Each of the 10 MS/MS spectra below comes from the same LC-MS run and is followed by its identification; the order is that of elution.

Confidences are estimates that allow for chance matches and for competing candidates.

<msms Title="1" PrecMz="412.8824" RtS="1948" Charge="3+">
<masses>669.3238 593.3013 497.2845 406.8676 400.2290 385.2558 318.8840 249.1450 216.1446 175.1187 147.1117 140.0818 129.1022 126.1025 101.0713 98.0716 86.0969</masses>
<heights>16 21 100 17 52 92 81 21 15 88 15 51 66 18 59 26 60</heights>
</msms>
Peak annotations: 101.0713 (immonium Q), 175.1187 (y1), 249.1450 (y4(2+)), 400.2290 (y3), 497.2845 (y4), 669.3238 (b8)
Likeliest peptide: VPGSGEAAAPPQR [probable, 90%]
Backbone bonds with an ion: 4 of 12
Taxon: Chlamydomonas reinhardtii
Observed mass: 1235.625 Da

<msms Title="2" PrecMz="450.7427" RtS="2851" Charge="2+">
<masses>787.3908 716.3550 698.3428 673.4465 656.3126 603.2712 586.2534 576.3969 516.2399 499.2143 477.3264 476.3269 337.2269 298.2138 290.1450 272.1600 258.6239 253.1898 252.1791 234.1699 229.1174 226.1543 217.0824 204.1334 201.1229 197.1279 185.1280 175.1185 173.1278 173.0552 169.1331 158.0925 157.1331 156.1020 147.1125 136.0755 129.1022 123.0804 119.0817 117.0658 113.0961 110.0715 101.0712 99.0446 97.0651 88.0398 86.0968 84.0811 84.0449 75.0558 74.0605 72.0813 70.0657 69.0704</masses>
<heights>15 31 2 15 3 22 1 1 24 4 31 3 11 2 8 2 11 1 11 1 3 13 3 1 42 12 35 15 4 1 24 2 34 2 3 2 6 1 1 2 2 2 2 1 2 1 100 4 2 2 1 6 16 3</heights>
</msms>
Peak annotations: 70.0657 (immonium P), 84.0449 (immonium E-18), 86.0968 (immonium L/I), 88.0398 (immonium D), 157.1331 (a2), 158.0925 (y1-17), 173.1278 (int. LS-28), 175.1185 (y1), 185.1280 (b2), 201.1229 (int. LS), 258.6239 (y4(2+)), 272.1600 (int. ALS), 290.1450 (y2), 298.2138 (b3), 499.2143 (y4-17), 516.2399 (y4), 603.2712 (y5), 698.3428 (y6-18), 716.3550 (y6), 787.3908 (y7)
Likeliest peptide: IALSPEDR [confident, 99%]
Backbone bonds with an ion: 6 of 7
Taxon: Chlamydomonas reinhardtii
Observed mass: 899.471 Da

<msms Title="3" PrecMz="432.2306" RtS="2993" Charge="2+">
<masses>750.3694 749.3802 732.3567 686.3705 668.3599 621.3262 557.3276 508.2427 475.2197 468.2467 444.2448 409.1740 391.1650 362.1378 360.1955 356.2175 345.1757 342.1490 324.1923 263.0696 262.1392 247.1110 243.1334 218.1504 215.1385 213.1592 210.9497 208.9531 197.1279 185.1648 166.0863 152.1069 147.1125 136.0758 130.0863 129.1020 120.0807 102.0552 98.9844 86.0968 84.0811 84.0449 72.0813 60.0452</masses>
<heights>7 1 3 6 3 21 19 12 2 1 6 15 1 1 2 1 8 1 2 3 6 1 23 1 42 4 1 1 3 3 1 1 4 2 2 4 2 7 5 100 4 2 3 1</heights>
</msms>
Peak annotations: 72.0813 (immonium V), 84.0449 (immonium E-18), 84.0811 (immonium K-17), 86.0968 (immonium L/I), 102.0552 (immonium E), 129.1020 (y1-18), 130.0863 (y1-17), 147.1125 (y1), 185.1648 (int. LV-28), 213.1592 (int. LV), 215.1385 (a2), 243.1334 (b2), 247.1110 (int. VM(+15.99)), 262.1392 (y2), 263.0696 (int. M(+15.99)D), 345.1757 (y3-64), 356.2175 (b3), 360.1955 (int. LVM(+15.99)), 362.1378 (int. VM(+15.99)D), 391.1650 (y3-18), 409.1740 (y3), 444.2448 (y4-64), 475.2197 (int. LVM(+15.99)D), 508.2427 (y4), 557.3276 (y5-64), 621.3262 (y5), 686.3705 (y6-64), 732.3567 (y6-18), 750.3694 (y6)
Likeliest peptide: LELVM(+15.99)DK [confident, 99%]
Backbone bonds with an ion: 6 of 6
Observed mass: 862.447 Da

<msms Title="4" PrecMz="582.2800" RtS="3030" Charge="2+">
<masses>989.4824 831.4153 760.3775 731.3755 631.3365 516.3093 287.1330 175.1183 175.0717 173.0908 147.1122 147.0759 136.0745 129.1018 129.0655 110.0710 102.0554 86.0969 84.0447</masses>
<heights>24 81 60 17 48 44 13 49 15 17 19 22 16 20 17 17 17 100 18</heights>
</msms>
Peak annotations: 84.0447 (immonium E-18), 86.0969 (immonium L/I), 102.0554 (immonium E), 147.0759 (a2), 173.0908 (int. TA), 175.0717 (b2), 175.1183 (y1), 287.1330 (y2-17), 516.3093 (y4), 631.3365 (y5), 760.3775 (y6), 831.4153 (y7), 989.4824 (y9)
Likeliest peptide: SSGTAEDVLER [confident, 99%]
Backbone bonds with an ion: 6 of 10
Taxon: Chlamydomonas reinhardtii
Observed mass: 1162.545 Da

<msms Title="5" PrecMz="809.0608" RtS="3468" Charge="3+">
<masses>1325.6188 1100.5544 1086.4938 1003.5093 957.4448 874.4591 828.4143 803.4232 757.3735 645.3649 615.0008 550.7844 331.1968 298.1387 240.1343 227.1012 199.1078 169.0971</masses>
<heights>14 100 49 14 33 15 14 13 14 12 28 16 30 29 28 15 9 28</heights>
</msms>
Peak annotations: 169.0971 (int. PA), 199.1078 (int. TP), 227.1012 (int. EP), 240.1343 (b2-17), 298.1387 (int. EPA), 331.1968 (y3), 550.7844 (y12(2+)), 645.3649 (y7), 757.3735 (b6), 803.4232 (y9), 828.4143 (b7), 874.4591 (y10), 957.4448 (b8), 1003.5093 (y11), 1086.4938 (b9), 1100.5544 (y12), 1325.6188 (b12)
Likeliest peptide: KQEEEIAEEPAAPEASAAAATPSK [probable, 90%]
Backbone bonds with an ion: 10 of 23
Taxon: Chlamydomonas reinhardtii
Observed mass: 2424.161 Da

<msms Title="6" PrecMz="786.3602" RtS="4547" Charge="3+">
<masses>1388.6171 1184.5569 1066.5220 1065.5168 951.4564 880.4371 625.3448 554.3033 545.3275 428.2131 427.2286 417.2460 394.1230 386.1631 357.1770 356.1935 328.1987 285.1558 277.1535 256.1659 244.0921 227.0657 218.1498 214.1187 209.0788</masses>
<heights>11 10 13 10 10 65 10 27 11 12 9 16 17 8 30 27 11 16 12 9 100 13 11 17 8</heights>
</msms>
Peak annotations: 214.1187 (int. AAA), 218.1498 (y2), 227.0657 (b2-17), 244.0921 (b2), 256.1659 (int. LAA), 285.1558 (int. AAAA), 328.1987 (y3-18), 357.1770 (b3), 417.2460 (y4), 427.2286 (y8(2+)), 428.2131 (b4), 554.3033 (y5), 625.3448 (y6), 951.4564 (b11-18), 1184.5569 (y11), 1388.6171 (y13)
Likeliest peptide: DQLAAAAAAADGM(+15.99)SDEDLAHAQAK [probable, 90%]
Backbone bonds with an ion: 10 of 23
Observed mass: 2356.059 Da

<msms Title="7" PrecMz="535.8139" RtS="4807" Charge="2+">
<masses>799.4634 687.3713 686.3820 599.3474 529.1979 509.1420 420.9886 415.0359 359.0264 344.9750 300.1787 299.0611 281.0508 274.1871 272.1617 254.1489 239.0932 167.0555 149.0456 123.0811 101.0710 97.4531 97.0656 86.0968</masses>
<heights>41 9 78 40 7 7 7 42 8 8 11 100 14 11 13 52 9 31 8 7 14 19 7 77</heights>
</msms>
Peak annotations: 86.0968 (immonium L/I), 254.1489 (b3-18), 272.1617 (b3), 274.1871 (y2), 300.1787 (y5(2+)), 599.3474 (y5), 686.3820 (y6), 799.4634 (y7)
Likeliest peptide: GTLLSPVEVR [probable, 90%]
Backbone bonds with an ion: 4 of 9
Taxon: Chlamydomonas reinhardtii
Observed mass: 1069.613 Da

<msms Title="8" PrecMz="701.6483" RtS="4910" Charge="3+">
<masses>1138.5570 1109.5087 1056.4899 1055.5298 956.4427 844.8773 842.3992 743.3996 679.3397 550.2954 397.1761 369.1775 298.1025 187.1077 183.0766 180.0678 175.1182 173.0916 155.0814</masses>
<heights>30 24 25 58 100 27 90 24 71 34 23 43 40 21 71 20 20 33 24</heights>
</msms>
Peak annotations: 173.0916 (a2), 175.1182 (y1), 183.0766 (b2-18), 298.1025 (b3-18), 550.2954 (y4), 679.3397 (y5), 842.3992 (y6), 844.8773 (y13(2+)), 956.4427 (y7)
Likeliest peptide: EADVNEDKM(+15.99)VNYEEFVR [probable, 90%]
Backbone bonds with an ion: 6 of 16
Taxon: Chlamydomonas reinhardtii
Observed mass: 2101.923 Da

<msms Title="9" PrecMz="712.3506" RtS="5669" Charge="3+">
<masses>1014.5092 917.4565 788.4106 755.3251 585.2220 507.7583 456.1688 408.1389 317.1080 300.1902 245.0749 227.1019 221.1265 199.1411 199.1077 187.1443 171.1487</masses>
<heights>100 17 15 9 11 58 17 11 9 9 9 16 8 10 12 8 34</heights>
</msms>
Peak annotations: 171.1487 (a2), 199.1077 (int. PE-28), 199.1411 (b2), 227.1019 (int. PE), 245.0749 (int. ED), 300.1902 (b3), 408.1389 (int. YED), 456.1688 (int. PEND), 507.7583 (y9(2+)), 788.4106 (y7), 917.4565 (y8), 1014.5092 (y9)
Likeliest peptide: VVTIDSYEDVPENDEVALK [probable, 90%]
Backbone bonds with an ion: 5 of 18
Taxon: Chlamydomonas reinhardtii
Observed mass: 2134.030 Da

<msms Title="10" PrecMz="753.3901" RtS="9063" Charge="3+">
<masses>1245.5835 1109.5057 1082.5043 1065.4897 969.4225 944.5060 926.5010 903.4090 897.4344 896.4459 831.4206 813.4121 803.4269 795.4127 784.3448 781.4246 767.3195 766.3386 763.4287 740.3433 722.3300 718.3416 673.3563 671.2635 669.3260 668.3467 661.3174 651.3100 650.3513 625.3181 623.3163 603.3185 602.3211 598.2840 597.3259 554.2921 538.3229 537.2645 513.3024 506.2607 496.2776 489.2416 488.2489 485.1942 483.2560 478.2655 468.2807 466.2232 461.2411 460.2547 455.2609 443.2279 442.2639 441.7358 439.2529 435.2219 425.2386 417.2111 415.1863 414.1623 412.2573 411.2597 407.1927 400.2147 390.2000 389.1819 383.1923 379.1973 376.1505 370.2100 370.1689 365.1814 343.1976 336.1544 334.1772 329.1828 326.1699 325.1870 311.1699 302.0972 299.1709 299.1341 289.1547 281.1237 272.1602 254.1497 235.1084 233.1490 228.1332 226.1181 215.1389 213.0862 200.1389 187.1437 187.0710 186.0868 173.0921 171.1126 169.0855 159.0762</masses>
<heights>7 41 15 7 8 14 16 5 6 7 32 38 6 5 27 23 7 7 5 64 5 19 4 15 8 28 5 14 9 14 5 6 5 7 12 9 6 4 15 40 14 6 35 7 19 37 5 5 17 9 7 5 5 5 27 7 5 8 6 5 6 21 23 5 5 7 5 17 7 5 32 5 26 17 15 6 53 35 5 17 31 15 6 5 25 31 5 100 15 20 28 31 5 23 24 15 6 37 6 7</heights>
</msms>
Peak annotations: 171.1126 (b2), 215.1389 (y2-18), 233.1490 (y2), 254.1497 (b3-18), 272.1602 (b3), 281.1237 (int. PSN-18), 299.1341 (int. PSN), 299.1709 (int. NAL), 302.0972 (int. GED), 311.1699 (int. NLT-18), 325.1870 (b4-18), 326.1699 (int. PDL), 329.1828 (int. NLT), 336.1544 (int. TAY), 343.1976 (b4), 370.1689 (int. PSNA), 370.2100 (int. NALA), 376.1505 (int. YPD), 407.1927 (int. ATAY), 412.2573 (int. LANL), 414.1623 (int. DPSN), 439.2529 (int. PDLI), 442.2639 (y4-18), 478.2655 (a5), 483.2560 (int. PSNAL), 488.2489 (b5-18), 496.2776 (int. PDLIG), 506.2607 (b5), 513.3024 (y5-18), 554.2921 (int. PSNALA), 603.3185 (b6), 625.3181 (int. PDLIGE), 718.3416 (b7), 803.4269 (a8), 813.4121 (b8-18), 831.4206 (b8), 926.5010 (b9-18), 944.5060 (b9)
Likeliest peptide: VATAYPDLIGEDPSNALANLTL [probable, 90%]
Backbone bonds with an ion: 9 of 21
Taxon: Chlamydomonas reinhardtii
Observed mass: 2257.148 Da

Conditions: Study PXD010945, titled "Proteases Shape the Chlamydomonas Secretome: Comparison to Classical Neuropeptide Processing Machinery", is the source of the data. Sample origin: Chlamydomonas reinhardtii. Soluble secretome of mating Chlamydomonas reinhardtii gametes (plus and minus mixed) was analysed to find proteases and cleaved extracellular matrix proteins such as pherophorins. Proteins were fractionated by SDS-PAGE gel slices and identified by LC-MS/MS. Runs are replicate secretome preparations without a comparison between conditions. The enzyme used for digestion was trypsin. Spectra were acquired on Orbitrap Fusion.